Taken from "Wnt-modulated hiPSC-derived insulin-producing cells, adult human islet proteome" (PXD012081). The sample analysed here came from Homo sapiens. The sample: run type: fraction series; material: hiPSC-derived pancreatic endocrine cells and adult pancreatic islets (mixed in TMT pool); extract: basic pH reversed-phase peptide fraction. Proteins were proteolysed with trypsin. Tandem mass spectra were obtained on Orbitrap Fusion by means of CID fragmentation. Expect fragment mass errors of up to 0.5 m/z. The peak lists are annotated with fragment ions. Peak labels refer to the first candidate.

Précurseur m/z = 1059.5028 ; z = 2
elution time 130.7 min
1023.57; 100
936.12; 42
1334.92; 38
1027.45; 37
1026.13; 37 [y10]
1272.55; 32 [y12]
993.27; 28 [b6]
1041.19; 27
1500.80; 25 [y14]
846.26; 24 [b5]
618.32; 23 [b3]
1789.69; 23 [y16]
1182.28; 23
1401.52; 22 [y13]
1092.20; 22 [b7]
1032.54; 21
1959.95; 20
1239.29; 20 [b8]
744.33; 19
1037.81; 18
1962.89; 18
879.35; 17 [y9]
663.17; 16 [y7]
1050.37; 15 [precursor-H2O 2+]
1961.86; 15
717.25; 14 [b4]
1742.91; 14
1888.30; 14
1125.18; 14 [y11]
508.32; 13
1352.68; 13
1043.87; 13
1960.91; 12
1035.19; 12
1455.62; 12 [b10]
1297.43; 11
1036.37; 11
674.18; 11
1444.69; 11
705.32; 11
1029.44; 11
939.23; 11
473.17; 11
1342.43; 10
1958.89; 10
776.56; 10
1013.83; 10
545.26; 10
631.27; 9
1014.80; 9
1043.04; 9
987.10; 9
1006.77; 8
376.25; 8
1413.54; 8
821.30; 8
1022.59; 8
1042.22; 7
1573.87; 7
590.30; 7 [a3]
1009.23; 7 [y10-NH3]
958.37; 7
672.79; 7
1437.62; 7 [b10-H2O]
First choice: (tmt)-VC(cam)EVEFVFSEGSEASGR, 99%
Molecular formula: C88[13C]4H141N22[15N]O32S | Calculated monoisotopic mass: 2116.9938 Da | Mass error: -1.3 ppm | Intensity explained: 34% | Bond coverage: 8 of 16 | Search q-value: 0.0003 | Protein match: Leucine-rich repeat and WD repeat-containing protein 1 (LRWD1, Q9UFC0) | Protein positions: 482-498